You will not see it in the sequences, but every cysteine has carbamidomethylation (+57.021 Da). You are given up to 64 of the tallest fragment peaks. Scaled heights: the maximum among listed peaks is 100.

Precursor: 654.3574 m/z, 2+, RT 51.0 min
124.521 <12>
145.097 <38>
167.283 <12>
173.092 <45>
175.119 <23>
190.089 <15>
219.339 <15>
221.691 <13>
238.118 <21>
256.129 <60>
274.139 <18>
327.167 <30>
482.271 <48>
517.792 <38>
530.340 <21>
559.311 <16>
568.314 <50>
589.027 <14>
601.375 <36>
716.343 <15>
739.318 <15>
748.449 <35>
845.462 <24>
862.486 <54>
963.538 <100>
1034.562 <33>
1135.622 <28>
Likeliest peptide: ATTATNFALNKR
How sure: very strong
Explained intensity: 84% | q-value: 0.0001 | Protein's organism: Trypanosoma cruzi | Precursor neutral mass: 1306.700 Da | Order not shown by the fragments: A1-T2, L9-K11
Fragment assignments: 963.54 -> y8, 256.13 -> b3-H2O, 862.49 -> y7, 568.31 -> y10++, 482.27 -> y8++, 173.09 -> b2, 517.79 -> y9++, 145.10 -> a2, 601.38 -> y5, 748.45 -> y6, 1034.56 -> y9, 327.17 -> b4-H2O, 1135.62 -> y10, 845.46 -> y7-NH3, 175.12 -> y1, 530.34 -> y4, 274.14 -> b3, 559.31 -> y10-H2O++

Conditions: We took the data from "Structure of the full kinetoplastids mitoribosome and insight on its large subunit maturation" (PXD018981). Organisms in this study: Leishmania tarentolae and Trypanosoma cruzi cruzi. Proteins were subjected to digestion with trypsin. The instrument in this experiment was Q Exactive.